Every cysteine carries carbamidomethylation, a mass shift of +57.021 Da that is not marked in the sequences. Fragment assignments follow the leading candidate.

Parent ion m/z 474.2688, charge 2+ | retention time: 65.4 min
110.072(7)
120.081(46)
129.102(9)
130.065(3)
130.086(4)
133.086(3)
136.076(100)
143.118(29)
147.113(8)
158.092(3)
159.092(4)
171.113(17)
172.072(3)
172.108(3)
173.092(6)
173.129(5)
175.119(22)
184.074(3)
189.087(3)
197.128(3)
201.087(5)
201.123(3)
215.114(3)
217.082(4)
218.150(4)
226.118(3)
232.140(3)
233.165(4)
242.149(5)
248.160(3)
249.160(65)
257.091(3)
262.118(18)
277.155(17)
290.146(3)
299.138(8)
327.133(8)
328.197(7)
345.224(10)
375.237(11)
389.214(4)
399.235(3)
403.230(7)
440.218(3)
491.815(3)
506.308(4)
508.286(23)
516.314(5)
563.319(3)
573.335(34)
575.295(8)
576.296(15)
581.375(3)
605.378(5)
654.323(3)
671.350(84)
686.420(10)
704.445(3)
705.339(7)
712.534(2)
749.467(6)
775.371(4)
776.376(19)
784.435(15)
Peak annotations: y_1 147.11 | y_2 218.15 | y_5 403.23 | y_6 516.31 | y_7 573.34 | y_8 686.42 | b_3 262.12 | y_1-H2O 129.10 | y_1-NH3 130.09 | y_2-NH3 201.12 | y_4-H2O 328.20 | immonium F 120.08
Peptide: GGFLGLGGAAK
Confidence: 0.99
Formula: C43H70N12O12
Theoretical neutral mass: 946.5236 Da
Error: -0.6 ppm
Explained intensity: 21%
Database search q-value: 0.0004
Source protein: Heterokaryon incompatibility Het-C (A0A0F7SJQ8)
Probably mixed in: YLYYLGR (2+), giving y_1 175.12 | y_2 232.14 | b_2 277.16 | y_3 345.22 | b_3 440.22 | y_4 508.29 | y_5 671.35 | y_6 784.44

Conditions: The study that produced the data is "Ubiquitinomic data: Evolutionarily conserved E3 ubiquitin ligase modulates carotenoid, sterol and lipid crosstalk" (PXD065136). Sample origin: Phaffia rhodozyma. Conditions of this sample: strain: CBS 6938; material: cells; time: 12 h culture; extract: K-ε-GG ubiquitin remnant peptide enrichment. The protease here was trypsin. Mass spectrometer Q Exactive HF-X, fragmentation HCD.